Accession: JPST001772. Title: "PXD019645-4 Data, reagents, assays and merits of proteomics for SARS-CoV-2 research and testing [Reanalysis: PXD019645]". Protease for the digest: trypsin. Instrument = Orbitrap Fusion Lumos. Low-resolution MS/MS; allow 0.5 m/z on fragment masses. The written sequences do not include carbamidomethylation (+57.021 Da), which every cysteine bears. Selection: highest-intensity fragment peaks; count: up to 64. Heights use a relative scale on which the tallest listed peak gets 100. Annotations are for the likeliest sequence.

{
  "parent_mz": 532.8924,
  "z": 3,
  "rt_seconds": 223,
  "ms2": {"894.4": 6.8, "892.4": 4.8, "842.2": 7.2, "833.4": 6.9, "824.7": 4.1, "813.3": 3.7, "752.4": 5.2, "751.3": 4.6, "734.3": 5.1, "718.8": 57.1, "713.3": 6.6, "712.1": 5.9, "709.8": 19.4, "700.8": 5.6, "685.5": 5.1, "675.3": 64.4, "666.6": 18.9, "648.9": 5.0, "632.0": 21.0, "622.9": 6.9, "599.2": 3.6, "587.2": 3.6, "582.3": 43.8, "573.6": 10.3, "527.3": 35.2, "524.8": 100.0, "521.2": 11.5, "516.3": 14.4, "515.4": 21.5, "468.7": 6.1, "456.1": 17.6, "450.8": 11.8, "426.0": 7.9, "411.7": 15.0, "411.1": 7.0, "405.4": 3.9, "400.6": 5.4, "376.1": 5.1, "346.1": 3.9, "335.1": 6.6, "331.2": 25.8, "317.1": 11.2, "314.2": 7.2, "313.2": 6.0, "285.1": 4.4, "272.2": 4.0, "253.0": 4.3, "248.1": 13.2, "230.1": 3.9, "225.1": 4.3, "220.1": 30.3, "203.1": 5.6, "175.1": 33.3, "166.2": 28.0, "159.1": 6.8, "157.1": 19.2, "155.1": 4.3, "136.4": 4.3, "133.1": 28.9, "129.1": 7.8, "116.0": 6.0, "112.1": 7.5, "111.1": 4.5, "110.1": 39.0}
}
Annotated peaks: 524.8: y8^2+ | 675.3: y11^2+ | 718.8: y12^2+ | 582.3: y9^2+ | 110.1: immonium H | 527.3: parent-H2O^3+ | 175.1: y1 | 220.1: a2 | 133.1: a1 | 166.2: y2^2+ | 331.2: y2 | 632.0: y10^2+ | 709.8: y12-H2O^2+ | 157.1: y1-H2O | 456.1: y7^2+ | 248.1: b2 | 450.8: y11^3+ | 521.2: a5 | 317.1: b3-H2O | 335.1: b3 | 313.2: y2-H2O | 751.3: y6 | 230.1: b2-H2O
Candidate sequences:
1. CSSVDHCFSADRR: 99%
PTMs: only the fixed ones; Molecular formula: C62H97N23O23S2; Calculated mass: 1595.6569 Da; Neutral mass: 1595.655 Da